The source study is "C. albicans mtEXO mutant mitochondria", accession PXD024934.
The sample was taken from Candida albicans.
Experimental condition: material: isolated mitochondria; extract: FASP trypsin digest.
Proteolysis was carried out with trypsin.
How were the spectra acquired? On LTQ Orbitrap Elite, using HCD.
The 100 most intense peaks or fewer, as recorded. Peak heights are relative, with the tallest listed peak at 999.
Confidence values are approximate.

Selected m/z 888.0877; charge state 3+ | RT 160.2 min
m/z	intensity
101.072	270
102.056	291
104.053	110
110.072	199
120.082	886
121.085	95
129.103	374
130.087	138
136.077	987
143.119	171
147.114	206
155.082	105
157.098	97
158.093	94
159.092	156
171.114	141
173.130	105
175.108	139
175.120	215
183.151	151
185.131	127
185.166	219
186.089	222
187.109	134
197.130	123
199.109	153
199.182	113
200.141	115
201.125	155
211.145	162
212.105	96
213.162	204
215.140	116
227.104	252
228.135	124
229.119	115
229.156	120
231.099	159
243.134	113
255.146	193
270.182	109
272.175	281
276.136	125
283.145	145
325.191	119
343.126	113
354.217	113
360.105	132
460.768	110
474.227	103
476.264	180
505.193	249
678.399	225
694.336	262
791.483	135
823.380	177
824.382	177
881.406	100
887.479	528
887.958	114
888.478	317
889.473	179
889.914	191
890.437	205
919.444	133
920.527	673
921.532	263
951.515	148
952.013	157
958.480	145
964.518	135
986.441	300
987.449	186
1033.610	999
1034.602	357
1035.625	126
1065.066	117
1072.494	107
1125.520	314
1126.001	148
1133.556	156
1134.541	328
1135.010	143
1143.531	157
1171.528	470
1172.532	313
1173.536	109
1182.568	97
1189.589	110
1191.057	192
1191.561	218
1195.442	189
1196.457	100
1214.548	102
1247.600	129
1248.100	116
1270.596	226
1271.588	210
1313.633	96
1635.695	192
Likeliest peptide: LSDSALYGIDDEIVGQYESMGFPR (prob. 90%)
Theoretical neutral mass: 2661.2268 Da | Mass error: +5.4 ppm | Intensity explained: 32% | Bond coverage: 10 of 23 | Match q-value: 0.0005 | Source protein: Ubiquitin-conjugating enzyme E2 1 (CAALFM_C604280WA, A0A1D8PQD4) | Protein positions: 172-195 | Taxon: Candida albicans | Precursor neutral mass: 2661.241 Da | Residues the ladder does not order: L1-S2, D3-A5, L6-I13, G15-Q16, S19-M20, G21-F22
Assignments: 101.072 = Imm-Q, 102.056 = Imm-E, 104.053 = Imm-M, 120.082 = Imm-F, 121.085 = Imm-F iso1, 136.077 = Imm-Y, 158.093 = y1-NH3, 173.130 = a2, 175.120 = y1, 201.125 = b2, 255.146 = y2-NH3, 270.182 = internal IVG, 272.175 = y2, 360.105 = internal DDE, 474.227 = b5, 476.264 = y4, 694.336 = y6, 823.380 = y7, 824.382 = y7 iso1, 986.441 = y8, 987.449 = y8 iso1, 1171.528 = y10, 1172.532 = y10 iso1, 1173.536 = y10 iso2, 1270.596 = y11